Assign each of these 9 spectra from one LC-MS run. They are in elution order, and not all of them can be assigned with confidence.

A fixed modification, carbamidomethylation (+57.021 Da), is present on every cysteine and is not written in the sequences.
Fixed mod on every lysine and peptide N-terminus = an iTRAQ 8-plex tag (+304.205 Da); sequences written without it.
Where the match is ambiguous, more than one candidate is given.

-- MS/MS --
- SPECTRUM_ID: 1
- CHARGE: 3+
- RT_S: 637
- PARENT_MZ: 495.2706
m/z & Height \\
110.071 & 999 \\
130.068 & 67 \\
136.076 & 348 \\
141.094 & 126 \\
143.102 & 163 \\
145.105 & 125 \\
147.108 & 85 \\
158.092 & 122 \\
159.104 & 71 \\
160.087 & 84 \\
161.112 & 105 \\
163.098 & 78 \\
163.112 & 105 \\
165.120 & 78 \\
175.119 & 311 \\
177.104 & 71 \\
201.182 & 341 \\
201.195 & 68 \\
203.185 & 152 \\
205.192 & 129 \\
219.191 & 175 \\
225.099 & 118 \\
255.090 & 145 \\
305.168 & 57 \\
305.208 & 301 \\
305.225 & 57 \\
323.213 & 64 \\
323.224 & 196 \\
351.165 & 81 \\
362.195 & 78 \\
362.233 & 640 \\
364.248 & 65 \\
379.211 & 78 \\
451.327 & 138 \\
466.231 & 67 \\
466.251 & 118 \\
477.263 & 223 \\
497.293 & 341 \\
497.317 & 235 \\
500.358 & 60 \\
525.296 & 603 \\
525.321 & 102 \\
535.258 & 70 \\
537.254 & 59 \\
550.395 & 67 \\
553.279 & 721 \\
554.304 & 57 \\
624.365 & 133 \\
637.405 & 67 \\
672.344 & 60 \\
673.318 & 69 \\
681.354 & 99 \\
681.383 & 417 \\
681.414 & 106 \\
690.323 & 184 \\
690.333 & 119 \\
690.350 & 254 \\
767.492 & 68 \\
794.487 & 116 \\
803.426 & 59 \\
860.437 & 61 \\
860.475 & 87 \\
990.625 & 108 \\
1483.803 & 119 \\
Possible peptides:
#1 GYVGIHSSGFR (confident)
Molecular formula: C60[13C]7H102N19[15N]O18 | Calculated monoisotopic mass: 1482.7886 Da | Matched intensity: 50% | Bonds covered: 8 of 10 | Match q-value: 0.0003 | Observed mass: 1482.790 Da
Matched peaks:
175.119,y1
379.211,y3
553.279,y5
690.333,y6
803.426,y7
860.437,y8
362.233,b1
525.296,b2
624.365,b3
681.383,b4
158.092,y1-NH3
535.258,y5-H2O
673.318,y6-NH3
497.293,a2
1483.803,precursor
225.099,int(HS)
110.071,immonium H
136.076,immonium Y

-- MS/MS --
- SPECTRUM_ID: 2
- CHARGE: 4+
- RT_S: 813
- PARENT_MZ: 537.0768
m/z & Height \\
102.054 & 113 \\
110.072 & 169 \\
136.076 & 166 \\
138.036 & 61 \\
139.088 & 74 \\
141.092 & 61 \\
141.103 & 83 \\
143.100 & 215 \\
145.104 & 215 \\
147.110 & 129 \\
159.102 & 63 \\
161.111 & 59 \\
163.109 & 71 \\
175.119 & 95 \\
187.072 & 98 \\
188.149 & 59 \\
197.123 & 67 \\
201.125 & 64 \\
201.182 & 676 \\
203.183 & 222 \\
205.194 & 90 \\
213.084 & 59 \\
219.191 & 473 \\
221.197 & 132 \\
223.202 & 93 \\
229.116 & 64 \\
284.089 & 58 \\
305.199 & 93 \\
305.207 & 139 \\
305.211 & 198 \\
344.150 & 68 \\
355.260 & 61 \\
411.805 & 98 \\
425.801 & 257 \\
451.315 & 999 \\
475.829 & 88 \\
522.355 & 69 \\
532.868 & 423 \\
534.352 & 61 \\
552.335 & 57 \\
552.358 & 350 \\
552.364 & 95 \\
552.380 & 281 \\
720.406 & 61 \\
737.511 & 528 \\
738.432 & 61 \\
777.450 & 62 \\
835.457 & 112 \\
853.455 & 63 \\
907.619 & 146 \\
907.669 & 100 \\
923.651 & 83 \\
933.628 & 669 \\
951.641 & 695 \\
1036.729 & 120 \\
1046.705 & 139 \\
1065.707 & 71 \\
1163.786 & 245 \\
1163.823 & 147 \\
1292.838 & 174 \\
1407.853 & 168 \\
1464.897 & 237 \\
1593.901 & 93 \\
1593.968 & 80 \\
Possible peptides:
#1 KLTIVEDGETK (confident)
Molecular formula: C74[13C]21H165N22[15N]3O29 | Calculated monoisotopic mass: 2144.2821 Da | Matched intensity: 51% | Bonds covered: 10 of 10 | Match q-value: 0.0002 | Observed mass: 2144.278 Da
Matched peaks:
451.315,y1
552.364,y2
738.432,y4
853.455,y5
737.511,b1
425.801,b2 2+
951.641,b3
532.868,b4 2+
1163.786,b5
1292.838,b6
1407.853,b7
1464.897,b8
1593.901,b9
534.352,y2-H2O
720.406,y4-H2O
835.457,y5-H2O
933.628,b3-H2O
1046.705,b4-H2O
923.651,a3
187.072,int(GE)
201.125,int(VE-CO)
229.116,int(VE)
102.054,immonium E
305.211,intact tag

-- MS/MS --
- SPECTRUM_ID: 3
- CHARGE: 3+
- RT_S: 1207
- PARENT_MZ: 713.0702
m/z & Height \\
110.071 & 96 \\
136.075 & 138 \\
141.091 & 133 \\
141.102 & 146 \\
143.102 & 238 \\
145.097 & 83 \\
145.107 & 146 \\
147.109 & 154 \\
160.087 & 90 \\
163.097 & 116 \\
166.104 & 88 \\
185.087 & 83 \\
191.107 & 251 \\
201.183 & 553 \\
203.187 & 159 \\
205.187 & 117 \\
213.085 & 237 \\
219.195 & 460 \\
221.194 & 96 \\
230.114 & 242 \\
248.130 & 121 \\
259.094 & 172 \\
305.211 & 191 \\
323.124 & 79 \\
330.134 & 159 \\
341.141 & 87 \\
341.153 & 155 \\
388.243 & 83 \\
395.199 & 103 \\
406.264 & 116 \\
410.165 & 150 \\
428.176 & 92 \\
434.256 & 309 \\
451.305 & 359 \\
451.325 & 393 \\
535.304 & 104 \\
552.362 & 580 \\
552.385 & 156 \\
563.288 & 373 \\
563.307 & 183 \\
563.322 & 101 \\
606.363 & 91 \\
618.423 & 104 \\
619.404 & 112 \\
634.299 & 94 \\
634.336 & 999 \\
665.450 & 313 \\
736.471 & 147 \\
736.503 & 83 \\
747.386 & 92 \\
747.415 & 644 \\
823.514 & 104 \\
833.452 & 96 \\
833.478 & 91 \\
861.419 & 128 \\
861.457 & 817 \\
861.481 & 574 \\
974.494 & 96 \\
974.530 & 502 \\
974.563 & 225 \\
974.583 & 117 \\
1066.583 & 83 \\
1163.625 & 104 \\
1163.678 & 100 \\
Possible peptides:
#1 EEAINIPDQSAITK (confident)
Molecular formula: C79[13C]14H157N23[15N]2O31 | Calculated monoisotopic mass: 2136.1888 Da | Matched intensity: 41% | Bonds covered: 11 of 13 | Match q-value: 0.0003 | Observed mass: 2136.189 Da
Matched peaks:
451.325,y1
552.362,y2
665.450,y3
823.514,y5
1066.583,y7
1163.678,y8
434.256,b1
563.307,b2
634.336,b3
747.415,b4
861.457,b5
974.530,b6
406.264,a1
535.304,a2
428.176,int(PDQS)
305.211,intact tag

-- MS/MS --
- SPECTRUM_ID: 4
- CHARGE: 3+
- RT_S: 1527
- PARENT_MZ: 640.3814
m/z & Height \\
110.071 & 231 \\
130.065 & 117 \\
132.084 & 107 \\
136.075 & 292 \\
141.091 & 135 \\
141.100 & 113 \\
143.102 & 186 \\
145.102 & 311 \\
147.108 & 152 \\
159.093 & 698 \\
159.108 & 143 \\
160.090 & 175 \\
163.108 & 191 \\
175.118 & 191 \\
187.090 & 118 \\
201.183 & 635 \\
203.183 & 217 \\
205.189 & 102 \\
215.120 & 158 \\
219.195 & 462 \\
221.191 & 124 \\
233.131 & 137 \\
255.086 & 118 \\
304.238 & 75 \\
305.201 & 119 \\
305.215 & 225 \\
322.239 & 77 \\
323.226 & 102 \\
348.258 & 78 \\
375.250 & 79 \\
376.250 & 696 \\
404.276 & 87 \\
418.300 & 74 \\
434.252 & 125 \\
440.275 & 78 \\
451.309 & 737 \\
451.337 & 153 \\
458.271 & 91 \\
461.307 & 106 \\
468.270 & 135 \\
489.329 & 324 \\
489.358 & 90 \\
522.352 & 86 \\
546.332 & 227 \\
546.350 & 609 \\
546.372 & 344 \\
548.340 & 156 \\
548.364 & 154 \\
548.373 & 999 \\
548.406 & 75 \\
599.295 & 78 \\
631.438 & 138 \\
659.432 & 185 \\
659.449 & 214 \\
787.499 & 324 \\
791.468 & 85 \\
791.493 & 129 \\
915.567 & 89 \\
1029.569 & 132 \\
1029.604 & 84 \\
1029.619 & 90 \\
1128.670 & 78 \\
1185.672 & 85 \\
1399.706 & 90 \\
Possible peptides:
#1 ALGLQQNVGWPK (confident)
Molecular formula: C74[13C]14H143N23[15N]2O22 | Calculated monoisotopic mass: 1918.1250 Da | Matched intensity: 35% | Bonds covered: 10 of 11 | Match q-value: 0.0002 | Observed mass: 1918.122 Da
Matched peaks:
548.373,y2
791.468,y4
376.250,b1
489.329,b2
546.350,b3
659.432,b4
787.499,b5
915.567,b6
1029.604,b7
1128.670,b8
1185.672,b9
348.258,a1
159.093,immonium W
305.215,intact tag

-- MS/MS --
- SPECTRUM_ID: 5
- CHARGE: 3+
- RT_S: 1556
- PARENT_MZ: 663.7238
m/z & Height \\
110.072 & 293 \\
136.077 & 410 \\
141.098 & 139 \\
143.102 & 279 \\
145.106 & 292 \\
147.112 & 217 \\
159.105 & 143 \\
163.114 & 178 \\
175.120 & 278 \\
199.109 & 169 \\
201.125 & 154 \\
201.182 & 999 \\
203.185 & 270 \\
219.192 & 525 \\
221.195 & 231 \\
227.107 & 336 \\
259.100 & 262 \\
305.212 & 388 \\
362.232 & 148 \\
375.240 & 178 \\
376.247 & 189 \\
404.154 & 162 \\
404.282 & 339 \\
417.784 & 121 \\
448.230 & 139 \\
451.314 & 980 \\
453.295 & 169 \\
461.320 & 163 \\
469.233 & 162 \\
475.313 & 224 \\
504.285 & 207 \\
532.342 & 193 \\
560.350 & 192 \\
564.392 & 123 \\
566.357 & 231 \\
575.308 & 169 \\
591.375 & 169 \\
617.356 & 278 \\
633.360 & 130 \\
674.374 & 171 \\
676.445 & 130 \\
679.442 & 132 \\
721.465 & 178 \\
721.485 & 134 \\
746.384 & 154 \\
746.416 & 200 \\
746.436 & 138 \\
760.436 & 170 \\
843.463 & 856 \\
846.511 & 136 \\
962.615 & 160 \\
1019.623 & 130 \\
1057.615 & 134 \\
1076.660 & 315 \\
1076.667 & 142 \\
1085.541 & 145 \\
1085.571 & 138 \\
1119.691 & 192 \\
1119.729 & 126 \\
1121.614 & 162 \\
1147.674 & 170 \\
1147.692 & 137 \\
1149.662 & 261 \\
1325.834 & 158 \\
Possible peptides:
#1 GRDQIFQIYLK (possible)
Observed mass: 1988.150 Da
Matched peaks:
451.314,y1
564.392,y2
362.232,b1
633.360,b3
575.308,b7 2+
136.077,immonium Y
305.212,intact tag
Likely also present: RFLIAGGGAPEIELSR/3 at m/z 664.05, with y5 617.356, b7 1019.623, y11 1085.541, b9 1147.674

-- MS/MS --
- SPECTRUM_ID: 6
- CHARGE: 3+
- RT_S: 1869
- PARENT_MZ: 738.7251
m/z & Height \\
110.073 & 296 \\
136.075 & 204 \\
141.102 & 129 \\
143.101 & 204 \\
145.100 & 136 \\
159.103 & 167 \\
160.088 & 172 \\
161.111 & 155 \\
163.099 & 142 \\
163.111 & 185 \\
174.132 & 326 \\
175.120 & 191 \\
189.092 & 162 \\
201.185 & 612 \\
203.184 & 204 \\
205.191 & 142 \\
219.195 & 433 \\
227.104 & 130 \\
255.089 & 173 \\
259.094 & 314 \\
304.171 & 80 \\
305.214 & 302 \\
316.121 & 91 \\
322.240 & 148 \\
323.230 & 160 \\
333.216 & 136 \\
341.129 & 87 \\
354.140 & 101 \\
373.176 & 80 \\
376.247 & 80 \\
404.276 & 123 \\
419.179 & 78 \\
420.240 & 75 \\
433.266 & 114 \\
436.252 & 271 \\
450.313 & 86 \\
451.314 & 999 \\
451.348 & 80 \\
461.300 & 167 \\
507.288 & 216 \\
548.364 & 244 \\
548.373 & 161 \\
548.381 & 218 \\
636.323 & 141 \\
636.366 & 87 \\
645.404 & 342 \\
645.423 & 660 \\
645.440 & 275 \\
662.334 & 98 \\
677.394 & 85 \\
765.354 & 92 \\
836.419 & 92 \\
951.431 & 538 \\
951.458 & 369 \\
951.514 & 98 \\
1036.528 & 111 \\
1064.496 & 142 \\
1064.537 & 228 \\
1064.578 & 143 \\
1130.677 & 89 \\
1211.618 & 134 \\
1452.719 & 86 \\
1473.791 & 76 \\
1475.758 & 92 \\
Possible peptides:
#1 MAEEADLFGDSVPPK (confident)
Molecular formula: C84[13C]14H156N22[15N]2O31S | Calculated monoisotopic mass: 2213.1499 Da | Matched intensity: 30% | Bonds covered: 9 of 14 | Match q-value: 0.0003 | Observed mass: 2213.153 Da
Matched peaks:
451.314,y1
548.373,y2
645.423,y3
436.252,b1
507.288,b2
636.323,b3
836.419,b5
951.431,b6
1064.537,b7
1036.528,a7
305.214,intact tag

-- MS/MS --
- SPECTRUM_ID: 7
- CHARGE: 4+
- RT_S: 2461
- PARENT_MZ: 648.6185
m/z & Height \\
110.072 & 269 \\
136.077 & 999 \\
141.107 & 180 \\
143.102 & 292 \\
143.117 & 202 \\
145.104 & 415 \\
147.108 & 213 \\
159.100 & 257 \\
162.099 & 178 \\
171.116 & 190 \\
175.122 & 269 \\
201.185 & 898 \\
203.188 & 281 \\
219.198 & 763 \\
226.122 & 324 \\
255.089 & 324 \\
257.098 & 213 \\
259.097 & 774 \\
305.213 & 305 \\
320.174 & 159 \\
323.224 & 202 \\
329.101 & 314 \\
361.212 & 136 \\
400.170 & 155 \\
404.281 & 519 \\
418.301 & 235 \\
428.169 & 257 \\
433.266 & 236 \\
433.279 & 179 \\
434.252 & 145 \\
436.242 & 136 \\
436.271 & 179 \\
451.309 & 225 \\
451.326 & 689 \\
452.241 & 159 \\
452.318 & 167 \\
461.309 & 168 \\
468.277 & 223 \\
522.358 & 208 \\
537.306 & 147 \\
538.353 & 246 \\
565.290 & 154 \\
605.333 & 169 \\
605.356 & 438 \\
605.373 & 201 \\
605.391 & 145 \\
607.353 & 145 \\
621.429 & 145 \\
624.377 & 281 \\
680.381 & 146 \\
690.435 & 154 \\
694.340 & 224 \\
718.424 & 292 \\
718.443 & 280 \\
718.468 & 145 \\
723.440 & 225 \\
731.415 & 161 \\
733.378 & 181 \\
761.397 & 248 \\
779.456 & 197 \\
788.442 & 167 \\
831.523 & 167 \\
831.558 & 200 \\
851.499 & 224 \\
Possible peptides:
#1 VSNIIYLDSPAGVGLSYSK (probable)
Molecular formula: C104[13C]14H191N27[15N]2O35 | Calculated monoisotopic mass: 2590.4468 Da | Matched intensity: 22% | Bonds covered: 7 of 18 | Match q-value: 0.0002 | Observed mass: 2590.445 Da
Matched peaks:
451.326,y1
538.353,y2
788.442,y4
404.281,b1
605.356,b3
718.443,b4
831.523,b5
136.077,immonium Y
305.213,intact tag

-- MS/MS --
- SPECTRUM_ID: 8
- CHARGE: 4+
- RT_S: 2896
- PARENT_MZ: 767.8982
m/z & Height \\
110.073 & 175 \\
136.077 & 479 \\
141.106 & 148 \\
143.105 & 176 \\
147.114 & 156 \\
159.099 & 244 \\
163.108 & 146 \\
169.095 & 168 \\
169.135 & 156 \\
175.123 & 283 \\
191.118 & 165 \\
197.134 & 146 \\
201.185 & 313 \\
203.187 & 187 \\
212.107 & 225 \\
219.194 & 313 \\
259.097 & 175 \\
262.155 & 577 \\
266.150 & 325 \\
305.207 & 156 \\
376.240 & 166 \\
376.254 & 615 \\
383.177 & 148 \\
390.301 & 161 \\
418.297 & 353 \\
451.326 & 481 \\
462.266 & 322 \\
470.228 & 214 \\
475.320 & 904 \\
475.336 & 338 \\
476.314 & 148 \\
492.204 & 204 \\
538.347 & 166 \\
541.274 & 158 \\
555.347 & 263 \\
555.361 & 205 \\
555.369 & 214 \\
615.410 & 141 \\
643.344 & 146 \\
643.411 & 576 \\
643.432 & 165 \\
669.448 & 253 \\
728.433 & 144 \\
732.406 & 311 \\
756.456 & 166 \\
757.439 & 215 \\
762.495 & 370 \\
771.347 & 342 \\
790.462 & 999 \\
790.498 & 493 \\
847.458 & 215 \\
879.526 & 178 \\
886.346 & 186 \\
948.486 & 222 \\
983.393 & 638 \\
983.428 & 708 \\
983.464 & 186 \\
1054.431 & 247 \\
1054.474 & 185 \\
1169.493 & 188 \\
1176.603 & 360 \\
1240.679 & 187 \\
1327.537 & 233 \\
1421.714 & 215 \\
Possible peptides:
#1 AVPAFPPALTYLPVSADAPDGSSYDSR (probable)
Molecular formula: C132[13C]7H210N33[15N]O44 | Calculated monoisotopic mass: 3067.5445 Da | Matched intensity: 36% | Bonds covered: 10 of 26 | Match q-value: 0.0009 | Observed mass: 3067.564 Da
Matched peaks:
262.155,y2
886.346,y8
983.393,y9
492.204,y9 2+
1054.431,y10
1169.493,y11
1327.537,y13
376.254,b1
475.320,b2
643.411,b4
790.462,b5
615.410,a4
266.150,int(PPA)
643.344,int(PPALTY)
136.077,immonium Y

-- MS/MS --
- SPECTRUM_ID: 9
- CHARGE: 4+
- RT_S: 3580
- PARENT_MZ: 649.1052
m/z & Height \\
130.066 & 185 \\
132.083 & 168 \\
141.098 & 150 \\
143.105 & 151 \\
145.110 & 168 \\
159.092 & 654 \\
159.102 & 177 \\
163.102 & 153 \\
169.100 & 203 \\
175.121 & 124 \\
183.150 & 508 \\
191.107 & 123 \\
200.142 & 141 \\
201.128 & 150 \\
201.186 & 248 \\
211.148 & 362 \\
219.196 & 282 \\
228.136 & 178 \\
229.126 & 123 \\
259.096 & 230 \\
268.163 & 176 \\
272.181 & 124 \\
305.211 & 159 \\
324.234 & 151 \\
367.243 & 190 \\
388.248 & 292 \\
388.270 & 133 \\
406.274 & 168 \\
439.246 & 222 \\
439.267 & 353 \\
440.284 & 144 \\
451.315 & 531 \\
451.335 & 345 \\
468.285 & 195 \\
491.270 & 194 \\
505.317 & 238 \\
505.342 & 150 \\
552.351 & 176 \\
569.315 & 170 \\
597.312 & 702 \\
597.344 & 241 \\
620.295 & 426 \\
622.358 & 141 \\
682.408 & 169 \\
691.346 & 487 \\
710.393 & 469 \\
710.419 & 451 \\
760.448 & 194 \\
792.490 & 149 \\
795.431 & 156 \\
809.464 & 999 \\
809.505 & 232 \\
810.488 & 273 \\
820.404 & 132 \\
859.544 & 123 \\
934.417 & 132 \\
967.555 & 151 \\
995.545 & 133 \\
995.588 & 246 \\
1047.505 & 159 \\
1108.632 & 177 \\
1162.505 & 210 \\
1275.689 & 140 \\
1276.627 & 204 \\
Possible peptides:
#1 YELVWIPILDLNEAESTQR (confident)
Molecular formula: C111[13C]7H185N28[15N]O36 | Calculated monoisotopic mass: 2592.3742 Da | Matched intensity: 37% | Bonds covered: 12 of 18 | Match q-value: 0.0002 | Observed mass: 2592.392 Da
Matched peaks:
175.121,y1
620.295,y5
691.346,y6
934.417,y8
1047.505,y9
1162.505,y10
468.285,b1
597.312,b2
710.393,b3
809.464,b4
995.545,b5
1108.632,b6
440.284,a1
569.315,a2
682.408,a3
967.555,a5
159.092,immonium W
305.211,intact tag

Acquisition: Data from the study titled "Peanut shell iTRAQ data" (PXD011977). Sample origin: Arachis hypogaea. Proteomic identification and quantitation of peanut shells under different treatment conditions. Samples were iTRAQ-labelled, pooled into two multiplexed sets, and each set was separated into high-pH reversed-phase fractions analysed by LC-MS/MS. Cleaved with trypsin. Spectra were acquired on TripleTOF 5600.